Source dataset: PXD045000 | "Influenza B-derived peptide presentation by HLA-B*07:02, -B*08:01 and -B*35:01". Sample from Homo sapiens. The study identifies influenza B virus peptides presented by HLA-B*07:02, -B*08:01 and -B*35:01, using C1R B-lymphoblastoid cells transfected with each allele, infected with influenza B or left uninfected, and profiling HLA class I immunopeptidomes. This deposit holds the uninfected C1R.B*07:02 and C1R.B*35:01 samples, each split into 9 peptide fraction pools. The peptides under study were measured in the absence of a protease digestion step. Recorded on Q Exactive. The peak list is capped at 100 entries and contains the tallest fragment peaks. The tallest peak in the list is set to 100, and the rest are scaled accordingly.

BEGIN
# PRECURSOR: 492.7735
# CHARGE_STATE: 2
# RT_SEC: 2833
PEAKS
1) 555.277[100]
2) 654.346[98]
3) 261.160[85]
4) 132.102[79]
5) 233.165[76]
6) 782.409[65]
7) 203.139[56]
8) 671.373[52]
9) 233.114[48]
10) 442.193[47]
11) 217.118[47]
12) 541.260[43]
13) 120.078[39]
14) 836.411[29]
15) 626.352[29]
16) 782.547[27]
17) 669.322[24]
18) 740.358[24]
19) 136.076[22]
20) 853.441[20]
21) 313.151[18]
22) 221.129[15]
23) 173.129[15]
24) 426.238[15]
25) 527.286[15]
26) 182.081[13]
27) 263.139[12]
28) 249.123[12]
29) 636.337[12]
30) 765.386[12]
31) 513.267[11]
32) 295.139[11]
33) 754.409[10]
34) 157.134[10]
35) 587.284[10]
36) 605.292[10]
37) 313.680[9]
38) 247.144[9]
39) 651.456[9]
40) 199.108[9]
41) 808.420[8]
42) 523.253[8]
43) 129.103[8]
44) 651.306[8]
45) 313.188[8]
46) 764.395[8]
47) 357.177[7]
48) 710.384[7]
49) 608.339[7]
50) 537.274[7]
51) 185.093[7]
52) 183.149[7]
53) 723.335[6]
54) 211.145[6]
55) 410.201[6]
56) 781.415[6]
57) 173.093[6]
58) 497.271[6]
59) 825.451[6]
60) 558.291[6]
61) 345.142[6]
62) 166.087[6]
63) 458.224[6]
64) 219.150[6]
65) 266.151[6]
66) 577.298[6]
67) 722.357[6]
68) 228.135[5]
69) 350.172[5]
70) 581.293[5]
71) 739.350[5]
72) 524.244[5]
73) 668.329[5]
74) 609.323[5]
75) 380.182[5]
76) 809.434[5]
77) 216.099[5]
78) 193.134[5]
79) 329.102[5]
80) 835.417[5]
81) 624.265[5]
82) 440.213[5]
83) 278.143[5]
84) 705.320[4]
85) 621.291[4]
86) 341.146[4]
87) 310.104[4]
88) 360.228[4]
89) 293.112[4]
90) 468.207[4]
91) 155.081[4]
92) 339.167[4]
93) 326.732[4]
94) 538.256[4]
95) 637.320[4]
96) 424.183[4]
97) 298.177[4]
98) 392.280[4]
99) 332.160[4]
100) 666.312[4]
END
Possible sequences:
* LPSQEVQAL: 70%
* PSQEVQALL: 30%
More than one peptide fits the precursor and some of the fragments.
Measured neutral mass: 983.532 Da
Fragment ions for the leading candidate: y1 132.10; a2 183.15; b2-18 193.13; y2 203.14; b2 211.15; int. PSQ-18 295.14; b3 298.18; int. PSQ 313.15; y3-18 313.19; int. QEV-18 339.17; int. SQE 345.14; int. QEV 357.18; b4 426.24; int. PSQE 442.19; a5 527.29; b5-17 538.26; int. PSQEV 541.26; b5 555.28; a6 626.35; b6-18 636.34; b6-17 637.32; b6 654.35; int. PSQEVQ 669.32; a7 754.41; b7-18 764.40; b7-17 765.39; b7 782.41; a8 825.45; b8-17 836.41; b8 853.44